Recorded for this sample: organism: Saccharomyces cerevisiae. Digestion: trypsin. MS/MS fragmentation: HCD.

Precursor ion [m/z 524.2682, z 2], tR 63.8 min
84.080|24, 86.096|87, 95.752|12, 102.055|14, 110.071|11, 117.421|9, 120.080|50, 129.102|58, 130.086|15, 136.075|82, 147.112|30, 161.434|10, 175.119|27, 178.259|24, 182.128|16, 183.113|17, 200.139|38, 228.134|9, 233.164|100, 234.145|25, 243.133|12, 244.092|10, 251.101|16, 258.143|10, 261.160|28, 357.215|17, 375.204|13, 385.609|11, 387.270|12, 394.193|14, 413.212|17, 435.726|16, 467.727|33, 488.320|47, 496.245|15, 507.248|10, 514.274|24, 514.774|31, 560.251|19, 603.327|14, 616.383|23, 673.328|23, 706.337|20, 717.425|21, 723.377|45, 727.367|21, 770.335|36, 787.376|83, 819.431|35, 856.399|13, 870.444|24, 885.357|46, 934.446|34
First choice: LFNIM[+15.9949]HEK
Confidence: high, 99%
Mods: oxidation on M5; Molecular formula: C47H74N12O13S; Intensity explained: 55%; Cleavages seen: 6 of 7; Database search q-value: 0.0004; Precursor neutral mass: 1046.522 Da; Order not shown by the fragments: H6-E7
Fragment ions:
84.080|24 (imm. K-17), 86.096|87 (imm. L/I), 95.752|12 (?), 102.055|14 (imm. E), 110.071|11 (imm. H), 117.421|9 (?), 120.080|50 (imm. F), 129.102|58 (y1-18), 130.086|15 (y1-17), 136.075|82 (?), 147.112|30 (y1), 161.434|10 (?), 175.119|27 (?), 178.259|24 (?), 182.128|16 (?), 183.113|17 (?), 200.139|38 (int. NI-28), 228.134|9 (int. NI), 233.164|100 (a2), 234.145|25 (?), 243.133|12 (?), 244.092|10 (?), 251.101|16 (?), 258.143|10 (y2-18), 261.160|28 (b2), 357.215|17 (?), 375.204|13 (b3), 385.609|11 (?), 387.270|12 (?), 394.193|14 (y6^2), 413.212|17 (y3), 435.726|16 (y7-64^2), 467.727|33 (y7^2), 488.320|47 (?), 496.245|15 (?), 507.248|10 (?), 514.274|24 (?), 514.774|31 (?), 560.251|19 (y4), 603.327|14 (?), 616.383|23 (?), 673.328|23 (y5), 706.337|20 (?), 717.425|21 (?), 723.377|45 (y6-64), 727.367|21 (?), 770.335|36 (?), 787.376|83 (y6), 819.431|35 (?), 856.399|13 (?), 870.444|24 (y7-64), 885.357|46 (?), 934.446|34 (y7)